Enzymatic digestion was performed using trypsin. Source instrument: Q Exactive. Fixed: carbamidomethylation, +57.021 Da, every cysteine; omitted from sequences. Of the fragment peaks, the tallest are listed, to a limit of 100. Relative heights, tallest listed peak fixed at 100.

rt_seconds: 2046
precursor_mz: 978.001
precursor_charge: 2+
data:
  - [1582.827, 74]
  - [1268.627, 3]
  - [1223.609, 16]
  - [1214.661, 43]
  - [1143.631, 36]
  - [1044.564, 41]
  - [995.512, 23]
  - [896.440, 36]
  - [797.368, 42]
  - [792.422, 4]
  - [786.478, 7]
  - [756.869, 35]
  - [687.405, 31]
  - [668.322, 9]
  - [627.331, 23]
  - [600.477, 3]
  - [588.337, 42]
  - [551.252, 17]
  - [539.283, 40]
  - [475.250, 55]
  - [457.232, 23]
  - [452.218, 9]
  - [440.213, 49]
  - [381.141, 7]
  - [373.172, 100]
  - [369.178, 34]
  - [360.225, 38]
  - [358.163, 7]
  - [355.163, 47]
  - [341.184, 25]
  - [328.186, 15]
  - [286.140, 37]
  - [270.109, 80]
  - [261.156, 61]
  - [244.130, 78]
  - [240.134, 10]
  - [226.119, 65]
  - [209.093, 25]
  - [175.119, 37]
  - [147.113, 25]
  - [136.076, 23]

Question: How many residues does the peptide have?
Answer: Residues: 18.

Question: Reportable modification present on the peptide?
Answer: Modifications to report: none.

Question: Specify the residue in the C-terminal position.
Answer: K, that is, lysine.

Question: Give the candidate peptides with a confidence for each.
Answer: DKEPGDVAVEEVVIDVNK [99%]

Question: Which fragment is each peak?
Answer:
mz,ion
147.113,y1
261.156,y2
360.225,y3
475.250,y4
588.337,y5
687.405,y6
786.478,y7
1044.564,y9
1143.631,y10
1214.661,y11
1582.827,y15
244.130,b2
373.172,b3
226.119,b2-H2O
355.163,b3-H2O
452.218,b4-H2O
896.440,b17-NH3^2
270.109,int(PGD)
286.140,int(DVA)
328.186,int(EVV)
358.163,int(VEE)
369.178,int(PGDV)
440.213,int(PGDVA)
457.232,int(VEEV)
539.283,int(PGDVAV)

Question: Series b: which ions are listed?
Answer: b2 and b3.